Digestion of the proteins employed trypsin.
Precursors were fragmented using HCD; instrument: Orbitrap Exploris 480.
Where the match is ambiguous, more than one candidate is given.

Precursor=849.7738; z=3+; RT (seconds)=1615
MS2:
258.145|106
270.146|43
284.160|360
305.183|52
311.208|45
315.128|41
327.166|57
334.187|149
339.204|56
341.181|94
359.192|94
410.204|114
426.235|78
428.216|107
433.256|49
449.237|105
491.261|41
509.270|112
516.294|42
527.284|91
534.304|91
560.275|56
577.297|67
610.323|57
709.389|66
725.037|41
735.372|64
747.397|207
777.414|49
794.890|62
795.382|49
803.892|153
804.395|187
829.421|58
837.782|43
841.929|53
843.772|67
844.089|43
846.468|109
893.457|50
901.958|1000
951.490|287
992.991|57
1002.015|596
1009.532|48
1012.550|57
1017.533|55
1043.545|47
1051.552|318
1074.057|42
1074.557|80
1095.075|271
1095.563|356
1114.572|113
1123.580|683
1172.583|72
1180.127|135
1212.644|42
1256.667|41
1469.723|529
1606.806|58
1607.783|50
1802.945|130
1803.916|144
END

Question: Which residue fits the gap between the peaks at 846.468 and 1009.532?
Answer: The interval measures 163.064 and matches tyrosine (Y), residue mass 163.063.

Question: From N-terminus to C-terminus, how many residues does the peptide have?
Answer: Peptide length = 25 residues.

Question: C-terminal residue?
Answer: It is lysine (K).

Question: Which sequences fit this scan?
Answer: STLGSVTVPVHPEAYYVGLQGSTGK 99%

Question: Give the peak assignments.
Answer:
ion	m/z
LGS internal	258.145
b3-H2O	284.160
y3	305.183
PVH internal	334.187
b4-H2O	341.181
b4	359.192
b5-H2O	428.216
VPVH internal	433.256
y5	449.237
b6-H2O	527.284
y6-NH3	560.275
y6	577.297
y14²⁺	735.372
y8	747.397
y15-H2O²⁺	794.890
y15-NH3²⁺	795.382
y15²⁺	803.892
y15²⁺ M+1	804.395
prec-H2O³⁺	843.772
prec-NH3³⁺	844.089
y9	846.468
y17-NH3²⁺	893.457
y17²⁺	901.958
y18²⁺	951.490
y19²⁺	1002.015
y10	1009.532
y20²⁺	1051.552
y21²⁺	1095.075
y22-H2O²⁺	1114.572
y22²⁺	1123.580
y11	1172.583
y23²⁺	1180.127
y14	1469.723
y15	1606.806